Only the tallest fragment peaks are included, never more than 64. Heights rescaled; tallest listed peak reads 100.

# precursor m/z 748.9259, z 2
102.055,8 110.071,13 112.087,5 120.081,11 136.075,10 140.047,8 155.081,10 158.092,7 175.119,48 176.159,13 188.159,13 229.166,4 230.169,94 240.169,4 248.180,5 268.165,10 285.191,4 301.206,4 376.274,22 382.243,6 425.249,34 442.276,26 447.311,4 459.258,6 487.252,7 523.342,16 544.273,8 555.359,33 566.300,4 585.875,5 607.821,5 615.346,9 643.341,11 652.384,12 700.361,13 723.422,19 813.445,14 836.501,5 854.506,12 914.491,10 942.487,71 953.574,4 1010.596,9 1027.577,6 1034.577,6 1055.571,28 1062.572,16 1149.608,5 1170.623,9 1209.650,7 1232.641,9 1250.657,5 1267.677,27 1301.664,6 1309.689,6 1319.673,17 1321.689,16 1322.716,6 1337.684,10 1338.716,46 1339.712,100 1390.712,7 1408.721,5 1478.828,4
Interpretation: [TMT6plex]-PC[Carbamidomethyl]GVGLEIPGLR (secure)
Mods: a TMT 6/10/11-plex tag on the N-terminus and carbamidomethylation on C2; Chemical formula: C63[13C]4H114N17[15N]O18S; Monoisotopic mass: 1495.8384 Da; Backbone bonds with an ion: 10 of 11; Protein: Calponin-homology (CH) domain-containing protein (NEMVEDRAFT_v1g239614, A7RNL3); Neutral mass: 1495.837 Da; Stretches of unproven order: P9-G10
Peak assignments: 102.055 = imm. E; 112.087 = imm. R-NH3; 158.092 = y1-NH3; 175.119 = y1; 230.169 = cleaved tag; 268.165 = int(IPG); 425.249 = y4-NH3; 442.276 = y4; 459.258 = a2; 487.252 = b2; 544.273 = b3; 555.359 = y5; 615.346 = a4; 643.341 = b4; 700.361 = b5; 813.445 = b6; 836.501 = y8-H2O; 854.506 = y8; 914.491 = a7; 942.487 = b7; 953.574 = y9; 1010.596 = y10; 1027.577 = a8; 1055.571 = b8; 1170.623 = y11; 1209.650 = b10

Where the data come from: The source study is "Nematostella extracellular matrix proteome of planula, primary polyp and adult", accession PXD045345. The sample is from Nematostella vectensis. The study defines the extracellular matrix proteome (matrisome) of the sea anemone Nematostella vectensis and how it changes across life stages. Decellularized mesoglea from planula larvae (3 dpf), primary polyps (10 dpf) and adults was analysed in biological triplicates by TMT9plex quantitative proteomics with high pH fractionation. Sample details: material: decellularized mesoglea (extracellular matrix). Proteins were proteolysed with trypsin. The measurements were made on Q Exactive.